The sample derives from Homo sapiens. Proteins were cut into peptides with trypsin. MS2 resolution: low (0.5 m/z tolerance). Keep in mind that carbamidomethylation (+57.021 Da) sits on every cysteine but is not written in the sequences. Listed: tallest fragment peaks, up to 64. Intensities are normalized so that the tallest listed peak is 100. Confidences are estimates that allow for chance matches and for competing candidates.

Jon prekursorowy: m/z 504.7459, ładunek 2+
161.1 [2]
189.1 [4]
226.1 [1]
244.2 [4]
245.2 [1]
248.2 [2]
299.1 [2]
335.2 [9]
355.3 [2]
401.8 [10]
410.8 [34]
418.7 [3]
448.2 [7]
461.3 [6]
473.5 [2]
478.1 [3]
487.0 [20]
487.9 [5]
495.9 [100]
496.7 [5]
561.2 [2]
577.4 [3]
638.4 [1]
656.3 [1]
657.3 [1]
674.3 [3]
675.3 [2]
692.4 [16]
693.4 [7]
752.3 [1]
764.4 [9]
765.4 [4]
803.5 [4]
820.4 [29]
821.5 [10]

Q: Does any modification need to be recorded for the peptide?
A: The answer is no.

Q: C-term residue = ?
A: That is lysine (K).

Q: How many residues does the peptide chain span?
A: Peptide length = 9 residues.

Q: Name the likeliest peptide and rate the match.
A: STQDELSTK
Assignment confidence: near certain, 99%

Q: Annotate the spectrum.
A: 248.2 [y(2)], 335.2 [y(3)], 448.2 [y(4)], 577.4 [y(5)], 692.4 [y(6)], 820.4 [y(7)], 410.8 [y(7)++], 461.3 [y(8)++], 189.1 [b(2)], 803.5 [y(7)-NH3], 401.8 [y(7)-H2O++], 656.3 [b(6)-H2O], 657.3 [b(6)-NH3], 161.1 [a(2)], 495.9 [precursor-H2O++], 693.4 [y(6) 13C], 821.5 [y(7) 13C]

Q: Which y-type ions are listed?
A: y2, y3, y4, y5, y6, y7 and y8.

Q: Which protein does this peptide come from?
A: Zinc finger transcription factor Trps1 (TRPS1, Q9UHF7), residues 1208 to 1216.